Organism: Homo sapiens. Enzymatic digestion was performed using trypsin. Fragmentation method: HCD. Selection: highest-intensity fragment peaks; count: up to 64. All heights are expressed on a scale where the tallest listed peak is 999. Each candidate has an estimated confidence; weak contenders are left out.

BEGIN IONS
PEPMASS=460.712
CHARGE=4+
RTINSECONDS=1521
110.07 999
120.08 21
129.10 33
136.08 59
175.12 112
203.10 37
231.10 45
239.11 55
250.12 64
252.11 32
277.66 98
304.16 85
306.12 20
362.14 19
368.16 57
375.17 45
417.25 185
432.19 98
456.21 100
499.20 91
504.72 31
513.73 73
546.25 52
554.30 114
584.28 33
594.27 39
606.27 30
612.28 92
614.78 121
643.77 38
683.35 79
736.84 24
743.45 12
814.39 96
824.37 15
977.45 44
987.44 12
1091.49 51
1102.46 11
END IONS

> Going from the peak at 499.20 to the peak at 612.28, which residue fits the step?
The spacing of 113.08 matches leucine or isoleucine (L/I), whose residue mass is 113.08.

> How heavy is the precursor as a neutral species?
1838.819 Da; that is (m/z − 1.00728) times 4.

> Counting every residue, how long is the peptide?
A total of 14 residues.

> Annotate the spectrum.
y1 +R	175.12
y2 +E	304.16
y3 +L	417.25
y4 +H	554.30
y4 2+	277.66
y5 +E	683.35
y6 +M	814.39
y7 +Y	977.45
y8 +N	1091.49
y8 2+	546.25
y9 2+ +H	614.78
y11 2+ +MI	736.84
b2 +HT	239.11
b3 +E	368.16
b4 +M	499.20
b5 +I	612.28
b6 2+ +H	375.17
b7 2+ +N	432.19
b8 2+ +Y	513.73
b10 2+ +ME	643.77
y9-NH3 2+	606.27
b5-H2O	594.27
b8-H2O 2+	504.72
a5	584.28
precursor-H2O 4+	456.21
internal-TE-CO	203.10
internal-TE	231.10
internal-HN	252.11
internal-TEM	362.14
H immonium	110.07
Y immonium	136.08

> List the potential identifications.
{"HTEMIHNYMEHLER": "secure, 99%"}

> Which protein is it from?
C-Jun-amino-terminal kinase-interacting protein 4 (SPAG9, O60271), residues 163 to 176.